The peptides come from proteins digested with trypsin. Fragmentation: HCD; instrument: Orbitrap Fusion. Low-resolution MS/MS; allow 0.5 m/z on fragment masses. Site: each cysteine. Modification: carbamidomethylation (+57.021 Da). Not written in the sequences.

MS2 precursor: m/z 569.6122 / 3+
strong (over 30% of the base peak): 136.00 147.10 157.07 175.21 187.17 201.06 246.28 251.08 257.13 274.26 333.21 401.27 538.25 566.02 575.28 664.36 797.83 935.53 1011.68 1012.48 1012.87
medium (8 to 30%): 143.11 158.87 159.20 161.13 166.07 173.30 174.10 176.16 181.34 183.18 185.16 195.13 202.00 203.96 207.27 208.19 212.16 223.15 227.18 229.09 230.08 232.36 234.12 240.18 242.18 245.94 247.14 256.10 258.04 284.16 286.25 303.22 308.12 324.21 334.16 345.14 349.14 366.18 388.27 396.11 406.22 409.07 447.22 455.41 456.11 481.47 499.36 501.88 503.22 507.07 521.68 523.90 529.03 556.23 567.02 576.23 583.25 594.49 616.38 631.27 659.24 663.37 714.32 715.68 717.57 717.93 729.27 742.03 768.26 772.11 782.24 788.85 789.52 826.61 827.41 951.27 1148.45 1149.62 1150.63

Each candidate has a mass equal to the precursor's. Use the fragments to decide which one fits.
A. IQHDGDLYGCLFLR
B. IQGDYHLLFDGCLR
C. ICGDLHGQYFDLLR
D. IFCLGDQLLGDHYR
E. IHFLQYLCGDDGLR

Option C, ICGDLHGQYFDLLR. Matched b and y ions by option: 8 for A, 6 for B, 13 for C, 3 for D and 11 for E.

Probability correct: 0.99
Peak assignments:
mz,ion
136.00,imm(Y)
175.21,y1
246.28,a2
274.26,b2
303.22,a3
401.27,y3
575.28,y9²⁺
663.37,y5
717.57,y12²⁺
797.83,y13²⁺
826.61,y6
1011.68,y8